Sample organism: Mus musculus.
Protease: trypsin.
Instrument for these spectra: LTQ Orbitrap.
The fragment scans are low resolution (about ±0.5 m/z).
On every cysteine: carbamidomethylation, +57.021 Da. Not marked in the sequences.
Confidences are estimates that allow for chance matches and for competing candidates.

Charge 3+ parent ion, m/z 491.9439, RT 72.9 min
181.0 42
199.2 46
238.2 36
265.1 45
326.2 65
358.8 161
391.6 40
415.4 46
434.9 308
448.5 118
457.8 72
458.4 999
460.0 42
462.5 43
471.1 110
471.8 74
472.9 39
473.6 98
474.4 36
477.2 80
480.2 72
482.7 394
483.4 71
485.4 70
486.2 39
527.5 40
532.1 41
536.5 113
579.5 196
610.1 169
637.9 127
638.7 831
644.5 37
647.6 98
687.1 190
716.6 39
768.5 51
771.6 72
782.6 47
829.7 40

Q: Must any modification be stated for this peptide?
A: Yes (a heavy SILAC label on R13).

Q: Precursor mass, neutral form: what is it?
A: Result 1472.810 Da; calc: (m/z − 1.00728) × 3.

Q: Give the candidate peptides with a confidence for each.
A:
  TPGFEIIHGLLDR[Label:13C(6)] | 0.99

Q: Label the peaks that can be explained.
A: 579.5 [y5+]; 716.6 [y6+ +H]; 358.8 [y6++]; 415.4 [y7++ +I]; 471.8 [y8++ +I]; 536.5 [y9++ +E]; 610.1 [y10++ +F]; 638.7 [y11++ +G]; 687.1 [y12++ +P]; 458.4 [y12+++]; 199.2 [b2+ +TP]; 532.1 [b5+ +GFE]; 448.5 [b8++ +IIH]; 647.6 [b12++]

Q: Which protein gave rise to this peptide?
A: Phenylalanine--tRNA ligase beta subunit (Farsb, Q9WUA2), residues 505 to 517.